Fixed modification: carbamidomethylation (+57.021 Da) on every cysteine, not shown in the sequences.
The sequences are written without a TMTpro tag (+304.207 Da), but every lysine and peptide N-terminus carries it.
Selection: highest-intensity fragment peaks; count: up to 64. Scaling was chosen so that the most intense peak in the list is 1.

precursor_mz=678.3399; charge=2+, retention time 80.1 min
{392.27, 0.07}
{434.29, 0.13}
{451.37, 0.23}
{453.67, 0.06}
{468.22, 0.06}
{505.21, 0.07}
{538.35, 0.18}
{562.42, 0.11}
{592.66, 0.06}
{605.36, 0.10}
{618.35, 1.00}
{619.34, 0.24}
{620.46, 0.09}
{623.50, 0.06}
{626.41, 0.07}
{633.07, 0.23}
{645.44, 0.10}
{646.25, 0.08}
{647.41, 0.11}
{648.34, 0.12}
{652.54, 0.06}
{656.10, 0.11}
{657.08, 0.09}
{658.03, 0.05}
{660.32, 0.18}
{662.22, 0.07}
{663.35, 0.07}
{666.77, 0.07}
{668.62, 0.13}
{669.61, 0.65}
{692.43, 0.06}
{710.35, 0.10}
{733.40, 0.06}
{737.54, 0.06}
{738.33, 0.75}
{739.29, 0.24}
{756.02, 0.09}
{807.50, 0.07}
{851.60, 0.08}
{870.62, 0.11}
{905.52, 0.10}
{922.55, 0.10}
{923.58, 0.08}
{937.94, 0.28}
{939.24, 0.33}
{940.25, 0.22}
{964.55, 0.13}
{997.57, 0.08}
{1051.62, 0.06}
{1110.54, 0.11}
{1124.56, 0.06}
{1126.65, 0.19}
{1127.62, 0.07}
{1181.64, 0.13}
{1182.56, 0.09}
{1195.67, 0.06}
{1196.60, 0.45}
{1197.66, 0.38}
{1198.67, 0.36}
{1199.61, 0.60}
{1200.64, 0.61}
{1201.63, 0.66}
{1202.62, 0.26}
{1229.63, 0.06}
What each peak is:
618.35,y5
733.40,y6
964.55,y8
392.27,b1
623.50,b3
738.33,b4
997.57,b6
1110.54,b7
1181.64,b8
605.36,b3-H2O
669.61,precursor-H2O²⁺
619.34,y5 isotope
739.29,b4 isotope
1182.56,b8 isotope
Top candidate: SCADCVLAR
ID confidence: confident
Modified residues: only the fixed ones
Molecular formula: C48[13C]7H95N15[15N]2O18S2
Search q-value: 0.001
Source protein: Semaphorin-4C (SEMA4C, Q9C0C4)
Protein positions: 505-513
Organism: Homo sapiens
Neutral mass: 1354.665 Da
Order not shown by the fragments: C2-A3, C5-V6

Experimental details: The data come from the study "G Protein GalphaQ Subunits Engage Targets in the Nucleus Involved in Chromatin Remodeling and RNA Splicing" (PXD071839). This sample is of Homo sapiens origin. Digestion of the proteins employed trypsin. Spectra from Orbitrap Fusion, fragmentation method CID. The fragment scans are low resolution (about ±0.5 m/z).